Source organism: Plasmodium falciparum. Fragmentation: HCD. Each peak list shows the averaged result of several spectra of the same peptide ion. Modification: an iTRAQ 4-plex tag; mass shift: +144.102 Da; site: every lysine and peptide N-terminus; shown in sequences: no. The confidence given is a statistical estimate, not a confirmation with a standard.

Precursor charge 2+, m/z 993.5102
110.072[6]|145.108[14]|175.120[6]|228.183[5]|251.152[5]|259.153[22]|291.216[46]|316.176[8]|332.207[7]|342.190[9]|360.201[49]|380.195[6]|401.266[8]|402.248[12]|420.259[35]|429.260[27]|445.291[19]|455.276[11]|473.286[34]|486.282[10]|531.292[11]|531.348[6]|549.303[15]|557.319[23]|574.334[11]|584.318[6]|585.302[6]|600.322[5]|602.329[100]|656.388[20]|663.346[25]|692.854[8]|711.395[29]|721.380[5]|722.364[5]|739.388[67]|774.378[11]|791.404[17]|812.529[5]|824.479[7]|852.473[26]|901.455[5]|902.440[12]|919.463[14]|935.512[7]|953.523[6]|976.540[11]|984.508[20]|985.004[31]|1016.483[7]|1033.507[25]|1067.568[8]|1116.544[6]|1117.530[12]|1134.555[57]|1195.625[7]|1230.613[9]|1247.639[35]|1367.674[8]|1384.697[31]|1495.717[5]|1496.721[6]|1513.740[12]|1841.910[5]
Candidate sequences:
1. NTIEHLTNQQNEEK (confidence 99%)
Mods: only the fixed ones | Molecular formula: C77[13C]6H136N24[15N]2O30 | Intensity explained: 87% | Bonds covered: 13 of 13 | Protein: Aspartyl aminopeptidase (M18AAP, Q8I2J3) | Location: 242-255 | Organism: Plasmodium falciparum | Stretches of unproven order: none
Identified fragments:
291.216: y1
420.259: y2
549.303: y3
663.346: y4
791.404: y5
919.463: y6
1033.507: y7
1134.555: y8
1247.639: y9
1384.697: y10
692.854: y10 2+
1513.740: y11
259.153: b1
360.201: b2
473.286: b3
602.329: b4
739.388: b5
852.473: b6
953.523: b7
1067.568: b8
1195.625: b9
402.248: y2-H2O
531.292: y3-H2O
774.378: y5-NH3
901.455: y6-H2O
902.440: y6-NH3
1016.483: y7-NH3
1116.544: y8-H2O
1117.530: y8-NH3
1230.613: y9-NH3
1367.674: y10-NH3
1496.721: y11-NH3
342.190: b2-H2O
455.276: b3-H2O
584.318: b4-H2O
585.302: b4-NH3
721.380: b5-H2O
722.364: b5-NH3
935.512: b7-H2O
332.207: a2
445.291: a3
574.334: a4
711.395: a5
824.479: a6
984.508: precursor-H2O 2+
985.004: precursor-NH3 2+
251.152: internal-HL
380.195: internal-IEH
110.072: imm. H
145.108: intact tag